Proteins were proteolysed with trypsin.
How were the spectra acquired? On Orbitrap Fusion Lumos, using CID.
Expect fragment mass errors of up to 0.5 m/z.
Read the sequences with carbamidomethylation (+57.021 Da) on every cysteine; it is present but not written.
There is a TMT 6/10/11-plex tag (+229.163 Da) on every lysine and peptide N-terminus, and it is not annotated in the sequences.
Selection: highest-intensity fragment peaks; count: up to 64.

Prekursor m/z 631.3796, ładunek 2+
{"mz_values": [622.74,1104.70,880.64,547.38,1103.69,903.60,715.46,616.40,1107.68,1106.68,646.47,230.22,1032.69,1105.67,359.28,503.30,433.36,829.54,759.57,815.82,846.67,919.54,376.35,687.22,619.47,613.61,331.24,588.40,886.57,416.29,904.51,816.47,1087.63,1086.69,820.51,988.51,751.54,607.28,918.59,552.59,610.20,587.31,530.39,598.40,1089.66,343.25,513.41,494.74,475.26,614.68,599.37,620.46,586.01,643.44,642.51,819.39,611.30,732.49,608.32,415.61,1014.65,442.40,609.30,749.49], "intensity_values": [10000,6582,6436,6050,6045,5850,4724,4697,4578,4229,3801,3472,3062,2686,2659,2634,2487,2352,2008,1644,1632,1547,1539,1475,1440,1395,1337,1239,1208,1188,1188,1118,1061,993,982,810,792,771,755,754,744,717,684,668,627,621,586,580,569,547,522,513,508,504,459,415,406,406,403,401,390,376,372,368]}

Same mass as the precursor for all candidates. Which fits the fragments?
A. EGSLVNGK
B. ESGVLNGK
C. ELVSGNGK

Result: A, EGSLVNGK. Tally of matched b and y ions: 14 for A, 11 for B and 8 for C.

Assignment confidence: 0.99
Identified fragments:
376.35: y1
433.36: y2
547.38: y3
646.47: y4
759.57: y5
846.67: y6
903.60: y7
359.28: b1
416.29: b2
503.30: b3
616.40: b4
715.46: b5
829.54: b6
886.57: b7
530.39: y3-17
598.40: b4-18
331.24: a1
475.26: a3
588.40: a4
622.74: precursor-18^2+
904.51: y7 isotope